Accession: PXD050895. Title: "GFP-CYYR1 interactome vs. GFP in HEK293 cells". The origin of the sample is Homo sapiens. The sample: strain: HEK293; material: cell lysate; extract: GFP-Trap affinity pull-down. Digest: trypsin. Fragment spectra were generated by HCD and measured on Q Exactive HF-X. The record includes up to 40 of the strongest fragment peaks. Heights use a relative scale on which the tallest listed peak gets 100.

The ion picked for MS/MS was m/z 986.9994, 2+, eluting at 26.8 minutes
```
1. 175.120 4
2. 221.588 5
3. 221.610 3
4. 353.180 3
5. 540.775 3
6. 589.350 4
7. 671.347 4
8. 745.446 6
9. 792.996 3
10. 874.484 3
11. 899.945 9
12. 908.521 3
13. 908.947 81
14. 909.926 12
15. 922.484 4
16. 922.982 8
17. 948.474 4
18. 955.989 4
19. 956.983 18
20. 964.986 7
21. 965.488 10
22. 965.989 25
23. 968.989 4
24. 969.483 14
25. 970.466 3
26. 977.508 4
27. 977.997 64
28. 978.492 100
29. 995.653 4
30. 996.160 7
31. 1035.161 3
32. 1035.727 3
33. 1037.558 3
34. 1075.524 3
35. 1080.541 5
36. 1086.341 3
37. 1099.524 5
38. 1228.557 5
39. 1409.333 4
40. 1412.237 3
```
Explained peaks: [(175.12, "y1 +R"), (589.35, "y5"), (745.45, "y6 +R"), (874.48, "y7 +E"), (922.48, "y18^2"), (671.35, "b7"), (970.47, "b11"), (1099.52, "b12 +E"), (1228.56, "b13 +E"), (899.95, "b18^2"), (978.00, "parent-H2O^2"), (978.49, "parent-NH3^2"), (922.98, "y18^2 isotope")]
Proposed sequence: EAGTVGRGGGQEERPFVAR (90%)
Elemental formula: C82H133N29O28
Calculated monoisotopic mass: 1971.9875 Da
Error: -1.6 ppm
Explained intensity: 48%
Bond coverage: 7 of 18
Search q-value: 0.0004
Source protein: Ketosamine-3-kinase (FN3KRP, Q9HA64)
Observed mass: 1971.984 Da